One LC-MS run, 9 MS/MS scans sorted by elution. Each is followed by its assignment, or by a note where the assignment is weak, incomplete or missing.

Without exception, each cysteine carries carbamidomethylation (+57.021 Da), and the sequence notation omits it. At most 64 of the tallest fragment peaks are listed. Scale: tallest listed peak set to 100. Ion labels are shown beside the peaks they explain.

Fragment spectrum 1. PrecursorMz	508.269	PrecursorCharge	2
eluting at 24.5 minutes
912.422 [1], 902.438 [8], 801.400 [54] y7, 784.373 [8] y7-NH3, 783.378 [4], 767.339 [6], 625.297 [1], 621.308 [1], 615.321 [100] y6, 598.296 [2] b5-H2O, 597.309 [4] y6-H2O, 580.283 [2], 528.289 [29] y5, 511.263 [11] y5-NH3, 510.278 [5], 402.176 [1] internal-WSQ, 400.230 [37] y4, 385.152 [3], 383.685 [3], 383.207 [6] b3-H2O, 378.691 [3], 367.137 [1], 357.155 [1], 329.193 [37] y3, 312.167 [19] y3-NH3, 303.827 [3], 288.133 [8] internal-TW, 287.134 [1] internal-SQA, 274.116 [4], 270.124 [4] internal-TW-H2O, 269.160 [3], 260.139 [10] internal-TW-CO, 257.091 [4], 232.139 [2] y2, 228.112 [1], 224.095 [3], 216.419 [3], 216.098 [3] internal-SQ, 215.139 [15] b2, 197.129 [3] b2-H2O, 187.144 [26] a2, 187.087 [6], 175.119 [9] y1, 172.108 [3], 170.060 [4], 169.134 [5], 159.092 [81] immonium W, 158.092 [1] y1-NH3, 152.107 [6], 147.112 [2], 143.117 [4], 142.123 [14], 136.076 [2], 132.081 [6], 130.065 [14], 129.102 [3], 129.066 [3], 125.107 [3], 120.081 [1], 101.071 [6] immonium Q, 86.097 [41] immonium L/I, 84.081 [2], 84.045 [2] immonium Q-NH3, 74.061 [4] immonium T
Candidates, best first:
  LTWSQAPGR: almost certain
Cleavages seen: 7 of 8
Source protein: Collagen alpha-1(XII) chain (Col12a1, Q60847)
Residues: 741-749
Measured neutral mass: 1014.523 Da
Order taken from the database: L1-T2

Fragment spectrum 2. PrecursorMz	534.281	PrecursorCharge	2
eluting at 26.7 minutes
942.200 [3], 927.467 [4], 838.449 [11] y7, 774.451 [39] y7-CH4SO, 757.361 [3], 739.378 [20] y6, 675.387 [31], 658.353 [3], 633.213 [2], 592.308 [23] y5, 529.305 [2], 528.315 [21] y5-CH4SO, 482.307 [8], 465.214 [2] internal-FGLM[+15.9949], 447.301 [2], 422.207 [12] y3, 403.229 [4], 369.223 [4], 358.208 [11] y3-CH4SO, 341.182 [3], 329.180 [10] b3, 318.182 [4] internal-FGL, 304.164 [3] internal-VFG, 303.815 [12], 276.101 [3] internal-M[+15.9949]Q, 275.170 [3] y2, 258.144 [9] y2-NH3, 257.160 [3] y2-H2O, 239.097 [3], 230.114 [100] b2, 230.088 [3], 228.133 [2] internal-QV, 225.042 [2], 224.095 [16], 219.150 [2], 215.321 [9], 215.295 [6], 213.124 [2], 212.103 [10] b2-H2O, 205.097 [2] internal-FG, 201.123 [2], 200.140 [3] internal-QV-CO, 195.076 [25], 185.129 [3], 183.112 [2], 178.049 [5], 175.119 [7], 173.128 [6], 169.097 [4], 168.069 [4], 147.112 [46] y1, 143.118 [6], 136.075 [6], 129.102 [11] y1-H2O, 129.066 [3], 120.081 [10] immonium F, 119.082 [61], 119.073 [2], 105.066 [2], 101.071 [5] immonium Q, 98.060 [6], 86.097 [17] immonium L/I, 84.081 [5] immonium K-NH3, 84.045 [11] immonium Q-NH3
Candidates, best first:
  TQVFGLM[+15.9949]QK: almost certain
Cleavages seen: 6 of 8
Measured neutral mass: 1066.547 Da
Order taken from the database: T1-Q2, G5-L6

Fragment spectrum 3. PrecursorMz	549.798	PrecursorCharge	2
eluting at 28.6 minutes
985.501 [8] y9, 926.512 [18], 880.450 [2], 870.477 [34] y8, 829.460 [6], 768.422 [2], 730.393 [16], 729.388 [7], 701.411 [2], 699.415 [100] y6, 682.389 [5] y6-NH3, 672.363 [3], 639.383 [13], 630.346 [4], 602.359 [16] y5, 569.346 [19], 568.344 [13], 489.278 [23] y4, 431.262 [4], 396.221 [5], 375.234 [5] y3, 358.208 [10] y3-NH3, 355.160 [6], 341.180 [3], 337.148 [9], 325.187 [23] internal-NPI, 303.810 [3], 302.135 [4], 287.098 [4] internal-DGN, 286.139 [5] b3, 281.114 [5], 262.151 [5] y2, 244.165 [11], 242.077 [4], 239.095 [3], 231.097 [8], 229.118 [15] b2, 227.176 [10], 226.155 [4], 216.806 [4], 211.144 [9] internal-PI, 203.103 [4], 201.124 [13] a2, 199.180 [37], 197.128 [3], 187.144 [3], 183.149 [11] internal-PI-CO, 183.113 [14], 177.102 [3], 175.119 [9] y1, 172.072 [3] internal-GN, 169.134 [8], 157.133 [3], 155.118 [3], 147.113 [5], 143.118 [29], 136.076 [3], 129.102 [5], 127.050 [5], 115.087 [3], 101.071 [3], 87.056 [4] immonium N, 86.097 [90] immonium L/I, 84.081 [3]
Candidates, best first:
  LDGNPINLSR: almost certain
Cleavages seen: 9 of 9
Source protein: Epiphycan (Epyc, P70186)
Residues: 296-305
Measured neutral mass: 1097.581 Da
Order taken from the database: none

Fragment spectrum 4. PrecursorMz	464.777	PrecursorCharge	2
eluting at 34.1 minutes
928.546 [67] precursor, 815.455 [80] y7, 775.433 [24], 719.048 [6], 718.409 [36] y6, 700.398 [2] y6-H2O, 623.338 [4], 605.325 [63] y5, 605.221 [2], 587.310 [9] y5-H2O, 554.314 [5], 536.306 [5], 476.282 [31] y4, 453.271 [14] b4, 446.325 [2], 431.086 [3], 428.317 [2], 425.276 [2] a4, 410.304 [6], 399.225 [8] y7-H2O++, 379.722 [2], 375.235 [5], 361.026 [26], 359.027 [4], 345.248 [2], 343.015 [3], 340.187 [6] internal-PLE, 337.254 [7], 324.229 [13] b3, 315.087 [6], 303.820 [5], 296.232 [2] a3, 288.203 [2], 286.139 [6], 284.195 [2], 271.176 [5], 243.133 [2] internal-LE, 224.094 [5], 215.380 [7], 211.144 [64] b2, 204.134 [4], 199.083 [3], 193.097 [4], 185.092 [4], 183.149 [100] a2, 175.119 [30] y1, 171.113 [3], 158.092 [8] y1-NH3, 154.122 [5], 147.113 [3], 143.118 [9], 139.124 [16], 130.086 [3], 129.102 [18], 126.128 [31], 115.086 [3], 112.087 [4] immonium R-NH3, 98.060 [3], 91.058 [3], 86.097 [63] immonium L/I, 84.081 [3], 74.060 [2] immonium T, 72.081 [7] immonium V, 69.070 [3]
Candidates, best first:
  LPLEVTTR: more likely than not
  LPLETLSR: less likely
Measured neutral mass: 927.539 Da

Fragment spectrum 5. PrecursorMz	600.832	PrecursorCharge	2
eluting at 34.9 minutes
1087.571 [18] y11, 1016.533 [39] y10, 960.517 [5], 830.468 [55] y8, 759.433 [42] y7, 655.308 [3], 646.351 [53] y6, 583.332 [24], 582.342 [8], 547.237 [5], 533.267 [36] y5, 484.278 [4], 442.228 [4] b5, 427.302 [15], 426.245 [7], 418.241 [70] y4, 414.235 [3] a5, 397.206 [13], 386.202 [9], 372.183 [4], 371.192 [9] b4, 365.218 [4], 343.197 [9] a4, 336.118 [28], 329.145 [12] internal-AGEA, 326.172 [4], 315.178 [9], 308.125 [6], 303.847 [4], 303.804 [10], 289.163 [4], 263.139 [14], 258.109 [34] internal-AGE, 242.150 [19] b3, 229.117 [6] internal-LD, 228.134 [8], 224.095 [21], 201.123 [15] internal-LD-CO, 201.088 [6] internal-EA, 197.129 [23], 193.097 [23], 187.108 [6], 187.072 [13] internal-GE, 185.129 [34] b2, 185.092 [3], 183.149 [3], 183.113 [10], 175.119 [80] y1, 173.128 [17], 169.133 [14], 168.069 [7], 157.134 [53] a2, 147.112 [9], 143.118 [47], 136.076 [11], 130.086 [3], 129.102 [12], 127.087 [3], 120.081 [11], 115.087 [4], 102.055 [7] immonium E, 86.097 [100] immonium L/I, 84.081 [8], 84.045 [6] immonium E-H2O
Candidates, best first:
  LAGEALLDSGVR: almost certain
Cleavages seen: 9 of 11
Source protein: Ubiquitin-associated and SH3 domain-containing protein A (Ubash3a, Q3V3E1)
Residues: 426-437
Measured neutral mass: 1199.649 Da
Order taken from the database: S9-V11

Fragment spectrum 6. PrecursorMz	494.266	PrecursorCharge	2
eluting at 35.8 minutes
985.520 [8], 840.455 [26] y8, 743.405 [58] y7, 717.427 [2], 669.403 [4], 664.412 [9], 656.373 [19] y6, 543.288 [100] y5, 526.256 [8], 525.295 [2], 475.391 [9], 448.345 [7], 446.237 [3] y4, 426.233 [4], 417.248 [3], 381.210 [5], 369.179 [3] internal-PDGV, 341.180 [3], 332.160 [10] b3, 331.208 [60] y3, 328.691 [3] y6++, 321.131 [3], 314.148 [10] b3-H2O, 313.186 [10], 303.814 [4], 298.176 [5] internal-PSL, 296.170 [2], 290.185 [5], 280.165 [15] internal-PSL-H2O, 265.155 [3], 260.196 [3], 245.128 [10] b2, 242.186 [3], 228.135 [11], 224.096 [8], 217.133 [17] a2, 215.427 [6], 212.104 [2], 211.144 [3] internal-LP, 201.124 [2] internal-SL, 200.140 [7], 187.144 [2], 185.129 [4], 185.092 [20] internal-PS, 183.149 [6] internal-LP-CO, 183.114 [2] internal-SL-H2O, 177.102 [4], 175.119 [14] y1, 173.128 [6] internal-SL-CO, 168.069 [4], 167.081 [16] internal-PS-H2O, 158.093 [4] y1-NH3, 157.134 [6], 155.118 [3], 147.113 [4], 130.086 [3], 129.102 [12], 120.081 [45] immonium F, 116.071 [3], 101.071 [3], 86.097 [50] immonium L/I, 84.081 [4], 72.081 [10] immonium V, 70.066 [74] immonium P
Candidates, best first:
  FPSLPDGVR: almost certain
Cleavages seen: 7 of 8
Source protein: Collagen alpha-2(XI) chain (Col11a2, Q64739)
Residues: 40-48
Measured neutral mass: 986.517 Da
Order taken from the database: G7-V8

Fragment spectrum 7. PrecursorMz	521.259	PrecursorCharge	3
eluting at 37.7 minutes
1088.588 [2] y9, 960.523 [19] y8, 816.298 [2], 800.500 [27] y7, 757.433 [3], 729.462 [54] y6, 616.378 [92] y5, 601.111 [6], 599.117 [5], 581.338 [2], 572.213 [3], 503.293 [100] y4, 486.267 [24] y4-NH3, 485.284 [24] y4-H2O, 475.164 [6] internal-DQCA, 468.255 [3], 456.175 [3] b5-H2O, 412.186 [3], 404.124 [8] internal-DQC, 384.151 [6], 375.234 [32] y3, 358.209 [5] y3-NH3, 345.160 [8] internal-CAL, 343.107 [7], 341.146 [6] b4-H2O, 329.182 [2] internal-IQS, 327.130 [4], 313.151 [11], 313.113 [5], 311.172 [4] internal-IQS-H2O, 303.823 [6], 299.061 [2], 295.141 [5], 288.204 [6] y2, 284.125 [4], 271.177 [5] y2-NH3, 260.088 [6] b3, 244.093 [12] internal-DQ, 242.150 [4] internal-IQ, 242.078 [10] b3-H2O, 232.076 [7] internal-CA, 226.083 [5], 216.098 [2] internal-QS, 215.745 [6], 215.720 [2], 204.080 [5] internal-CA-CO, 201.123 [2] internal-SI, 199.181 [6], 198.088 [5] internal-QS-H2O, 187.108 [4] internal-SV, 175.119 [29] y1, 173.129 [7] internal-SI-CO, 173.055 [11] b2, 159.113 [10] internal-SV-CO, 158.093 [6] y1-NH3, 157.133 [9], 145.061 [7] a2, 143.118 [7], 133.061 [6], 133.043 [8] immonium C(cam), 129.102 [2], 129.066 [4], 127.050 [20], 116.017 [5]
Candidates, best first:
  GDSVDQCALIQSIR: almost certain
Cleavages seen: 11 of 13
Source protein: Collagen alpha-3(VI) chain (Col6a3, E9PWQ3)
Residues: 2368-2381
Measured neutral mass: 1560.755 Da
Order taken from the database: G1-D2, V4-D5

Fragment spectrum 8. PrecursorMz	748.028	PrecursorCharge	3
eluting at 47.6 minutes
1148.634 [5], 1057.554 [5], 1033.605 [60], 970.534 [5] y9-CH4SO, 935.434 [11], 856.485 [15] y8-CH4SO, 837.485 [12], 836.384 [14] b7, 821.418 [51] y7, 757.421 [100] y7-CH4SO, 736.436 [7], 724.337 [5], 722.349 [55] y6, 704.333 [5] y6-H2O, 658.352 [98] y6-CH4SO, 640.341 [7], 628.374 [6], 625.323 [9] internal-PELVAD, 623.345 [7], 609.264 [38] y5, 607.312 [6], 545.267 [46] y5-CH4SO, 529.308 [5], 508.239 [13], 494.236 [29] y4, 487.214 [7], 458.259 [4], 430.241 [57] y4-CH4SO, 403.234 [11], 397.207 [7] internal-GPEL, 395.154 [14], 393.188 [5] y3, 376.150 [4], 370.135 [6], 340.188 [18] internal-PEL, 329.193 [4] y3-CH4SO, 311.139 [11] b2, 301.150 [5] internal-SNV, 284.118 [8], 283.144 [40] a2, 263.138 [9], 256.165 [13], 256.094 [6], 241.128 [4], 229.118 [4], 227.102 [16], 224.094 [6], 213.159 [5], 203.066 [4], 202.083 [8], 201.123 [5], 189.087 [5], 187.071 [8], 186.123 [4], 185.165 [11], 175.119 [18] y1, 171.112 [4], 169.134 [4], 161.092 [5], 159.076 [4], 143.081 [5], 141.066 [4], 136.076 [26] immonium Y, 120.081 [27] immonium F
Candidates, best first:
  FYEGPELVADSNVVLDTAM[+15.9949]R: highly likely
Cleavages seen: 8 of 19
Source protein: Cartilage oligomeric matrix protein (Comp, Q9R0G6)
Residues: 697-716
Measured neutral mass: 2241.062 Da
Order taken from the database: F1-Y2, E3-L7, V8-V13, A18-M19

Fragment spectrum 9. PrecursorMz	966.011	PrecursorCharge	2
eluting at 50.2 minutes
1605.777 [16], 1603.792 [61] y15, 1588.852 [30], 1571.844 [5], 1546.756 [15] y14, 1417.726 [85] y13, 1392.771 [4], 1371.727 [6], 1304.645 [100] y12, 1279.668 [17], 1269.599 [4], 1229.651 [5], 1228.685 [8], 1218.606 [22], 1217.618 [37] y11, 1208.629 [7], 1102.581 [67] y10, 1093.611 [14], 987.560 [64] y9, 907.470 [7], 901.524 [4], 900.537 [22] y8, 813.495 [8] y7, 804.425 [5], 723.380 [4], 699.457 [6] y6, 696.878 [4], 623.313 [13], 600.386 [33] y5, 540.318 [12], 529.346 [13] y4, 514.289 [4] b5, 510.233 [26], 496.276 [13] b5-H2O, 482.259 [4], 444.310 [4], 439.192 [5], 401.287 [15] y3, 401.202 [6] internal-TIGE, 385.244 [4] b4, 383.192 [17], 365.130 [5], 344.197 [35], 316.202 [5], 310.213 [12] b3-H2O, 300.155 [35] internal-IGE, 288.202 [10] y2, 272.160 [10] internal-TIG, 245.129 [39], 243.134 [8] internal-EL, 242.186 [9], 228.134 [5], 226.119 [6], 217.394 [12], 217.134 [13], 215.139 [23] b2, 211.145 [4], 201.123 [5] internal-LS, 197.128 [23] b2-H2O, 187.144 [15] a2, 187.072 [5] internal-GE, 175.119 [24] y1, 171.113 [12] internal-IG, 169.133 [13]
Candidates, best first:
  LTIGELSDDSSNVAQLIR: almost certain
Cleavages seen: 16 of 17
Source protein: Integrin beta-2-like protein (Itgb2l, Q3UV74)
Residues: 312-329
Measured neutral mass: 1930.007 Da
Order taken from the database: L1-T2

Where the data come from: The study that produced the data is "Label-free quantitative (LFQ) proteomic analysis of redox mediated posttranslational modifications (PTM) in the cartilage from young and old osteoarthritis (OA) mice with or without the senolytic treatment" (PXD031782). Sample organism: Mus musculus. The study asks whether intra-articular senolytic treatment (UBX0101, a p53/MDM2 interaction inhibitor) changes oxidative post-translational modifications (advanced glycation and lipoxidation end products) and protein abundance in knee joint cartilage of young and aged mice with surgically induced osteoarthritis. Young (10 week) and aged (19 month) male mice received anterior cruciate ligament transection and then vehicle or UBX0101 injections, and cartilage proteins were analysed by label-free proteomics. Sample details: strain: C57BL/6; material: knee joint cartilage; health: osteoarthritis (anterior cruciate ligament transection). The digest was prepared with trypsin. Acquisition was done on Q Exactive HF.